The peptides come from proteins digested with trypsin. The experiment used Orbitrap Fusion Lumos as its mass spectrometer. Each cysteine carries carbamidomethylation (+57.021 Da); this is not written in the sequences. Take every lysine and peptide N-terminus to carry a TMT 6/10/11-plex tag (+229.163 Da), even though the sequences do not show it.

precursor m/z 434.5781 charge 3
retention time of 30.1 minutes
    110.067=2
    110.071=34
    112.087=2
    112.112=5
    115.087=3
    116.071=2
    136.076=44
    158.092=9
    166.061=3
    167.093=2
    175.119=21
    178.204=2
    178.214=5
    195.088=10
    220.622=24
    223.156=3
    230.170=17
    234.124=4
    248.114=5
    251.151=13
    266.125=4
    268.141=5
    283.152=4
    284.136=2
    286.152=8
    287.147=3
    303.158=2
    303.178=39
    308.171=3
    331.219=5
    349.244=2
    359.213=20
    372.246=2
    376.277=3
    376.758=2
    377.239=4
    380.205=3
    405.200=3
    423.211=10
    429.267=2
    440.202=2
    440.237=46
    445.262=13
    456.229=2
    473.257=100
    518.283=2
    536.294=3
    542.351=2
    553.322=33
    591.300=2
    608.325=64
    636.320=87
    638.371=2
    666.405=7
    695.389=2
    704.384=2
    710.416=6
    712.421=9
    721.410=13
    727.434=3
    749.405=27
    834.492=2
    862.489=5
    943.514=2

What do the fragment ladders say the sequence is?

Precursor m/z 434.5781 at 3+ works out to 1300.712 Da neutral mass.

From the C-terminus, the y series, with water plus one proton (19.018) as its origin:
y1 175.119: +156.101 = R
y ion 303.178: +128.059 = a gap (could be Q, or A + G, in either order)
y ion 440.237: +137.059 = H
y ion 553.322: +113.085 = L/I
y ion 666.405: +113.083 = L/I
y ion 943.514: +277.109 = a gap (could be N + Y, in either order)
From: last y ion; to: whole peptide (MH+); difference: 358.21 = E with the terminal +229.16

b ions in order from the N-terminus, measured from a proton (1.007):
b1 359.213: +358.206 = E with the terminal +229.16
b2 473.257: +114.044 = N
b3 636.320: +163.063 = Y
b4 749.405: +113.085 = L/I
b5 862.489: +113.084 = L/I

What the steps support is ENYLLH[128.059]R; they leave the rest open. I and L are not distinguished.

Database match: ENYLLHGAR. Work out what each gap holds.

128.059 = GA (calculated 128.059)
Whole peptide: calculated 1300.709 Da, measured 1300.712.

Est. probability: 0.99
Fragment assignments: imm(H) 110.071, imm(R-NH3) 112.087, imm(Y) 136.076, y1-NH3+ 158.092, internal HG-CO 167.093, y1+ 175.119, internal HG 195.088, y4++ 220.622, internal LH-CO 223.156, tag ion 230.170, internal LH 251.151, internal HGA 266.125, y3-NH3+ 286.152, y3+ 303.178, internal LHG 308.171, a1+ 331.219, b1+ 359.213, y4-NH3+ 423.211, y4+ 440.237, a2+ 445.262, b2-NH3+ 456.229, b2+ 473.257, y5-NH3+ 536.294, y5+ 553.322, a3+ 608.325, b3+ 636.320, y6+ 666.405, a4+ 721.410, b4+ 749.405, a5+ 834.492, b5+ 862.489, y8+ 943.514